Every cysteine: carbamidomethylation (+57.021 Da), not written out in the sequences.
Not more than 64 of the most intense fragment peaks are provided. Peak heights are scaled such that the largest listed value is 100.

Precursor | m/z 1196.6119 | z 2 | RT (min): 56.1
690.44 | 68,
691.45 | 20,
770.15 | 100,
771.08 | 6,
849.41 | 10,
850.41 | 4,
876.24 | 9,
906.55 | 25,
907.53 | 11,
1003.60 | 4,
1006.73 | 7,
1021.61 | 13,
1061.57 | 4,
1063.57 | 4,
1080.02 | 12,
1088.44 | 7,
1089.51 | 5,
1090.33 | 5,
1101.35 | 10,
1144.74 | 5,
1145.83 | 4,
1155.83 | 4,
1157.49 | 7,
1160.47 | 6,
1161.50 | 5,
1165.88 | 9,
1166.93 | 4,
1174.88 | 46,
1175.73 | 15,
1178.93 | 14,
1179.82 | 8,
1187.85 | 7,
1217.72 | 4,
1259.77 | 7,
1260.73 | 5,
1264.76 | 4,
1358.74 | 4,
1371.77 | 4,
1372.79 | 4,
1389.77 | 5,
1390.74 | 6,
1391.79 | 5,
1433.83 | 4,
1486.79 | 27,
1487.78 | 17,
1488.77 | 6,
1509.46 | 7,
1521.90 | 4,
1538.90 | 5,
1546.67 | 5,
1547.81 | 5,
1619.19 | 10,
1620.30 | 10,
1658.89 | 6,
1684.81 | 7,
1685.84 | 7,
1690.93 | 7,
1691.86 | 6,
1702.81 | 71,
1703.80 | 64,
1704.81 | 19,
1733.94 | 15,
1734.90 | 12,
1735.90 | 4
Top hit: LTYYTPDYVVRDTDILAAFR
Chance of being right: 0.90
Lower-ranked matches: none close
Intensity explained: 60% | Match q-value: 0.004 | From protein: Ribulose bisphosphate carboxylase large chain (rbcL, P00877) | Position in protein: 22-41 | Species: Chlamydomonas reinhardtii | Observed mass: 2391.209 Da | Order taken from the database: L1-T5, P6-D7, Y8-R11, T13-D14, I15-R20
Assignments: 770.15 -> y13++, 1702.81 -> b14, 690.44 -> y6, 1703.80 -> b14 13C, 1486.79 -> b12, 906.55 -> y8, 691.45 -> y6 13C, 1487.78 -> b12 13C, 1733.94 -> y15-NH3, 1021.61 -> y9, 1734.90 -> y15-NH3 13C, 907.53 -> y8 13C, 876.24 -> y15++, 1684.81 -> b14-H2O, 1259.77 -> y11-NH3, 1260.73 -> y11-NH3 13C, 1538.90 -> y13, 1371.77 -> b11, 1372.79 -> b11 13C, 1358.74 -> y12-NH3, 1521.90 -> y13-NH3, 1003.60 -> y9-H2O

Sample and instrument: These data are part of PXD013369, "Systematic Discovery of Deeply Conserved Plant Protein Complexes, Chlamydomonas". This sample is of Chlamydomonas reinhardtii origin. Recorded for this sample: run type: fraction series; material: whole cells; fraction: 50. Enzyme: trypsin. Fragmentation was carried out by CID. Fragment masses are of low resolution, good to about 0.5 m/z.